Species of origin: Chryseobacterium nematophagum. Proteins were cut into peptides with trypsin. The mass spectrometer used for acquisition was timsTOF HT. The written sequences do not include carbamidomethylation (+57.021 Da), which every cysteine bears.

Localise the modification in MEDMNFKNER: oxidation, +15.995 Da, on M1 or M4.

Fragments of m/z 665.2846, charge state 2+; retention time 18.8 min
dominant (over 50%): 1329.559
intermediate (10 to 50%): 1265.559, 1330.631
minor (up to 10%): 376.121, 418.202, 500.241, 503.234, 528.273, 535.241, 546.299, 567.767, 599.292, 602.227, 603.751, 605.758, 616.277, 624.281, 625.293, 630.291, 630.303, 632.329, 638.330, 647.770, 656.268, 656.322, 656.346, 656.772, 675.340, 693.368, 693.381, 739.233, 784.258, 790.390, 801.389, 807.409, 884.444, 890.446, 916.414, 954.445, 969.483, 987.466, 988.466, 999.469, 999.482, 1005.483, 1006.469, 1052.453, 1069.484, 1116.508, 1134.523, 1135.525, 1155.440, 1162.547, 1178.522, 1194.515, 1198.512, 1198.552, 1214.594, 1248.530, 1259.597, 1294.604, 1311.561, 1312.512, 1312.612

Agreement with y8++ at 535.241, y7+ at 954.445 and y9+ at 1198.512 is found for M4 but not for M1. Localized to M4: MEDM[Oxidation]NFKNER.

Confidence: very high, 99%
Peak assignments: 376.121 is b3+, 418.202 is y3+, 535.241 is y8++, 546.299 is y4+, 656.268 is parent-H2O++, 656.772 is parent-NH3++, 693.368 is y5+, 784.258 is b6+, 790.390 is y6-NH3+, 807.409 is y6+, 890.446 is y7-CH4SO+, 954.445 is y7+, 1052.453 is y8-NH3+, 1069.484 is y8+, 1134.523 is y9-CH4SO+, 1155.440 is b9+, 1198.512 is y9+, 1329.559 is parent+